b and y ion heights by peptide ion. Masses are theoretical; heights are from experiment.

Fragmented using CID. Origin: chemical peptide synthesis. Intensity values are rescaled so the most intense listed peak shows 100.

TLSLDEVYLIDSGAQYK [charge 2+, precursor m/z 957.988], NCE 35
mz 302.171 | rel 1 | id b3
mz 310.176 | rel 8 | id y2
mz 415.255 | rel 1 | id b4
mz 438.235 | rel 7 | id y3
mz 441.222 | rel 1 | id y8(2+)
mz 497.764 | rel 1 | id y9(2+)
mz 509.272 | rel 8 | id y4
mz 530.282 | rel 3 | id b5
mz 566.293 | rel 16 | id y5
mz 579.295 | rel 1 | id y10(2+)
mz 653.325 | rel 26 | id y6
mz 659.325 | rel 2 | id b6
mz 693.351 | rel 1 | id y12(2+)
mz 758.393 | rel 11 | id b7
mz 768.352 | rel 100 | id y7
mz 807.406 | rel 1 | id y14(2+)
mz 850.923 | rel 2 | id y15(2+)
mz 881.436 | rel 55 | id y8
mz 907.465 | rel 1 | id y16(2+)
mz 921.456 | rel 9 | id b8
mz 994.520 | rel 48 | id y9
mz 1034.540 | rel 16 | id b9
mz 1147.625 | rel 20 | id b10
mz 1157.584 | rel 64 | id y10
mz 1256.652 | rel 11 | id y11
mz 1262.651 | rel 10 | id b11
mz 1349.683 | rel 6 | id b12
mz 1385.695 | rel 7 | id y12
mz 1406.705 | rel 2 | id b13
mz 1477.742 | rel 5 | id b14
mz 1500.722 | rel 7 | id y13
mz 1605.801 | rel 8 | id b15
mz 1613.806 | rel 1 | id y14
mz 1700.838 | rel 2 | id y15
mz 1768.864 | rel 4 | id b16

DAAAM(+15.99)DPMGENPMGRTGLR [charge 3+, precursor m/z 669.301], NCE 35
mz 187.071 | rel 1 | id b2
mz 258.108 | rel 14 | id b3
mz 288.203 | rel 2 | id y2
mz 329.146 | rel 7 | id b4
mz 330.201 | rel 3 | id y6(2+)
mz 345.224 | rel 2 | id y3
mz 444.248 | rel 4 | id y8(2+)
mz 446.272 | rel 3 | id y4
mz 476.181 | rel 7 | id b5
mz 501.269 | rel 10 | id y9(2+)
mz 591.208 | rel 11 | id b6
mz 594.301 | rel 12 | id y11(2+)
mz 602.373 | rel 4 | id y5
mz 659.821 | rel 43 | id y12(2+)
mz 688.261 | rel 3 | id b7
mz 708.348 | rel 70 | id y13(2+)
mz 765.861 | rel 63 | id y14(2+)
mz 790.435 | rel 1 | id y7
mz 819.301 | rel 6 | id b8
mz 831.339 | rel 8 | id b16(2+)
mz 839.379 | rel 100 | id y15(2+)
mz 874.897 | rel 90 | id y16(2+)
mz 887.488 | rel 2 | id y8
mz 910.416 | rel 31 | id y17(2+)
mz 916.392 | rel 4 | id b18(2+)
mz 945.935 | rel 1 | id y18(2+)
mz 1001.531 | rel 1 | id y9
mz 1005.365 | rel 3 | id b10
mz 1119.408 | rel 1 | id b11
mz 1216.461 | rel 1 | id b12
mz 1404.523 | rel 1 | id b14

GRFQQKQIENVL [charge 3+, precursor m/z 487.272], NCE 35
mz 214.130 | rel 1 | id b2
mz 231.170 | rel 1 | id y2
mz 245.132 | rel 1 | id b4(2+)
mz 309.161 | rel 1 | id b5(2+)
mz 345.213 | rel 1 | id y3
mz 361.198 | rel 1 | id b3
mz 373.209 | rel 1 | id b6(2+)
mz 422.250 | rel 1 | id y7(2+)
mz 437.238 | rel 1 | id b7(2+)
mz 474.256 | rel 1 | id y4
mz 489.257 | rel 1 | id b4
mz 493.780 | rel 2 | id b8(2+)
mz 550.309 | rel 1 | id y9(2+)
mz 558.301 | rel 4 | id b9(2+)
mz 587.340 | rel 1 | id y5
mz 615.323 | rel 16 | id b10(2+)
mz 617.315 | rel 1 | id b5
mz 664.857 | rel 100 | id b11(2+)
mz 701.894 | rel 1 | id y11(2+)
mz 715.398 | rel 1 | id y6
mz 745.410 | rel 1 | id b6
mz 843.493 | rel 1 | id y7
mz 1099.611 | rel 1 | id y9
mz 1115.596 | rel 1 | id b9

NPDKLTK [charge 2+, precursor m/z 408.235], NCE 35
mz 147.113 | rel 10 | id y1
mz 212.103 | rel 6 | id b2
mz 228.116 | rel 1 | id b4(2+)
mz 245.173 | rel 1 | id y4(2+)
mz 248.160 | rel 17 | id y2
mz 284.658 | rel 1 | id b5(2+)
mz 302.687 | rel 6 | id y5(2+)
mz 327.130 | rel 7 | id b3
mz 335.182 | rel 1 | id b6(2+)
mz 351.213 | rel 100 | id y6(2+)
mz 361.245 | rel 17 | id y3
mz 455.225 | rel 2 | id b4
mz 489.340 | rel 16 | id y4
mz 568.309 | rel 4 | id b5
mz 604.366 | rel 16 | id y5
mz 669.357 | rel 9 | id b6
mz 701.419 | rel 20 | id y6

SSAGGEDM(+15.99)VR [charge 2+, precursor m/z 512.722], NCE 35
mz 175.071 | rel 14 | id b2
mz 175.119 | rel 14 | id y1
mz 246.108 | rel 4 | id b3
mz 274.187 | rel 13 | id y2
mz 303.130 | rel 8 | id b4
mz 333.150 | rel 1 | id y5(2+)
mz 360.151 | rel 4 | id b5
mz 361.661 | rel 7 | id y6(2+)
mz 390.171 | rel 8 | id y7(2+)
mz 421.223 | rel 6 | id y3
mz 425.690 | rel 100 | id y8(2+)
mz 469.206 | rel 14 | id y9(2+)
mz 489.194 | rel 19 | id b6
mz 536.250 | rel 24 | id y4
mz 604.221 | rel 6 | id b7
mz 665.292 | rel 15 | id y5
mz 722.314 | rel 32 | id y6
mz 751.256 | rel 6 | id b8
mz 779.335 | rel 58 | id y7
mz 850.325 | rel 33 | id b9
mz 850.372 | rel 33 | id y8
mz 937.404 | rel 1 | id y9

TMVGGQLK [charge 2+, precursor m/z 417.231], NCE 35
mz 147.113 | rel 1 | id y1
mz 223.142 | rel 1 | id y4(2+)
mz 233.095 | rel 37 | id b2
mz 260.197 | rel 3 | id y2
mz 301.187 | rel 3 | id y6(2+)
mz 332.164 | rel 10 | id b3
mz 366.707 | rel 2 | id y7(2+)
mz 388.255 | rel 2 | id y3
mz 389.185 | rel 5 | id b4
mz 445.277 | rel 3 | id y4
mz 446.207 | rel 1 | id b5
mz 502.298 | rel 29 | id y5
mz 574.265 | rel 2 | id b6
mz 601.367 | rel 100 | id y6
mz 687.349 | rel 1 | id b7
mz 732.407 | rel 1 | id y7

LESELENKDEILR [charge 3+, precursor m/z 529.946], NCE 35
mz 175.119 | rel 2 | id y1
mz 201.147 | rel 1 | id y3(2+)
mz 243.134 | rel 80 | id b2
mz 265.668 | rel 1 | id y4(2+)
mz 288.203 | rel 7 | id y2
mz 323.182 | rel 1 | id y5(2+)
mz 330.166 | rel 5 | id b3
mz 387.229 | rel 3 | id y6(2+)
mz 401.287 | rel 16 | id y3
mz 444.251 | rel 23 | id y7(2+)
mz 459.209 | rel 4 | id b4
mz 472.240 | rel 2 | id b8(2+)
mz 508.772 | rel 18 | id y8(2+)
mz 530.330 | rel 1 | id y4
mz 565.314 | rel 44 | id y9(2+)
mz 572.293 | rel 3 | id b5
mz 594.275 | rel 10 | id b10(2+)
mz 629.836 | rel 16 | id y10(2+)
mz 645.357 | rel 15 | id y5
mz 650.817 | rel 3 | id b11(2+)
mz 701.335 | rel 4 | id b6
mz 707.359 | rel 1 | id b12(2+)
mz 737.873 | rel 100 | id y12(2+)
mz 773.452 | rel 1 | id y6
mz 815.378 | rel 1 | id b7
mz 887.495 | rel 2 | id y7
mz 943.473 | rel 1 | id b8
mz 1016.537 | rel 1 | id y8
mz 1058.500 | rel 1 | id b9
mz 1129.621 | rel 1 | id y9
mz 1187.543 | rel 1 | id b10
mz 1300.627 | rel 1 | id b11

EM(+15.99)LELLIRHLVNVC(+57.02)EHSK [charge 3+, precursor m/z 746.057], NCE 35
mz 234.145 | rel 14 | id y2
mz 277.085 | rel 17 | id b2
mz 371.204 | rel 10 | id y3
mz 380.176 | rel 8 | id y6(2+)
mz 390.169 | rel 11 | id b3
mz 437.198 | rel 8 | id y7(2+)
mz 486.732 | rel 14 | id y8(2+)
mz 500.246 | rel 10 | id y4
mz 519.212 | rel 17 | id b4
mz 543.274 | rel 22 | id y9(2+)
mz 576.316 | rel 34 | id b9(2+)
mz 611.803 | rel 33 | id y10(2+)
mz 632.296 | rel 63 | id b5
mz 632.858 | rel 63 | id b10(2+)
mz 660.277 | rel 39 | id y5
mz 682.392 | rel 100 | id b11(2+)
mz 689.854 | rel 90 | id y11(2+)
mz 739.413 | rel 26 | id b12(2+)
mz 759.345 | rel 26 | id y6
mz 788.948 | rel 30 | id b13(2+)
mz 802.938 | rel 88 | id y13(2+)
mz 858.464 | rel 14 | id b7
mz 859.480 | rel 85 | id y14(2+)
mz 868.963 | rel 4 | id b14(2+)
mz 873.388 | rel 91 | id y7
mz 924.001 | rel 89 | id y15(2+)
mz 933.484 | rel 27 | id b15(2+)
mz 972.457 | rel 96 | id y8
mz 980.543 | rel 76 | id y16(2+)
mz 1002.014 | rel 11 | id b16(2+)
mz 1014.565 | rel 20 | id b8
mz 1045.530 | rel 28 | id b17(2+)
mz 1085.541 | rel 19 | id y9
mz 1151.624 | rel 7 | id b9
mz 1222.600 | rel 9 | id y10
mz 1264.708 | rel 3 | id b10
mz 1378.701 | rel 1 | id y11

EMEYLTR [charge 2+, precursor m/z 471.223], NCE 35
mz 175.119 | rel 12 | id y1
mz 261.090 | rel 3 | id b2
mz 276.167 | rel 100 | id y2
mz 341.182 | rel 8 | id y5(2+)
mz 389.251 | rel 96 | id y3
mz 390.133 | rel 20 | id b3
mz 406.702 | rel 1 | id y6(2+)
mz 552.314 | rel 50 | id y4
mz 553.196 | rel 14 | id b4
mz 666.280 | rel 1 | id b5
mz 681.357 | rel 19 | id y5
mz 767.328 | rel 1 | id b6
mz 812.397 | rel 1 | id y6

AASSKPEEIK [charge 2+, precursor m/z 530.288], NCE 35
mz 223.124 | rel 1 | id b5(2+)
mz 230.114 | rel 6 | id b3
mz 260.197 | rel 68 | id y2
mz 308.171 | rel 1 | id y5(2+)
mz 317.146 | rel 4 | id b4
mz 336.172 | rel 1 | id b7(2+)
mz 372.219 | rel 6 | id y6(2+)
mz 389.239 | rel 8 | id y3
mz 415.735 | rel 12 | id y7(2+)
mz 445.241 | rel 11 | id b5
mz 457.235 | rel 10 | id b9(2+)
mz 459.251 | rel 100 | id y8(2+)
mz 494.769 | rel 46 | id y9(2+)
mz 518.282 | rel 29 | id y4
mz 542.293 | rel 6 | id b6
mz 615.335 | rel 88 | id y5
mz 671.336 | rel 18 | id b7
mz 743.430 | rel 17 | id y6
mz 800.378 | rel 92 | id b8
mz 830.462 | rel 20 | id y7
mz 913.463 | rel 34 | id b9
mz 917.494 | rel 21 | id y8
mz 988.531 | rel 2 | id y9

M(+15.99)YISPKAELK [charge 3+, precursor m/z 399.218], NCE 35
mz 147.113 | rel 5 | id y1
mz 195.123 | rel 2 | id y3(2+)
mz 230.642 | rel 1 | id y4(2+)
mz 260.197 | rel 43 | id y2
mz 294.689 | rel 3 | id y5(2+)
mz 311.106 | rel 13 | id b2
mz 343.216 | rel 19 | id y6(2+)
mz 368.689 | rel 10 | id b6(2+)
mz 386.732 | rel 100 | id y7(2+)
mz 404.207 | rel 1 | id b7(2+)
mz 424.190 | rel 9 | id b3
mz 443.274 | rel 88 | id y8(2+)
mz 460.277 | rel 10 | id y4
mz 468.728 | rel 20 | id b8(2+)
mz 511.222 | rel 5 | id b4
mz 524.805 | rel 23 | id y9(2+)
mz 525.270 | rel 16 | id b9(2+)
mz 588.372 | rel 1 | id y5
mz 608.275 | rel 1 | id b5
mz 685.424 | rel 4 | id y6
mz 736.370 | rel 1 | id b6
mz 772.456 | rel 1 | id y7
mz 807.407 | rel 1 | id b7
mz 936.450 | rel 1 | id b8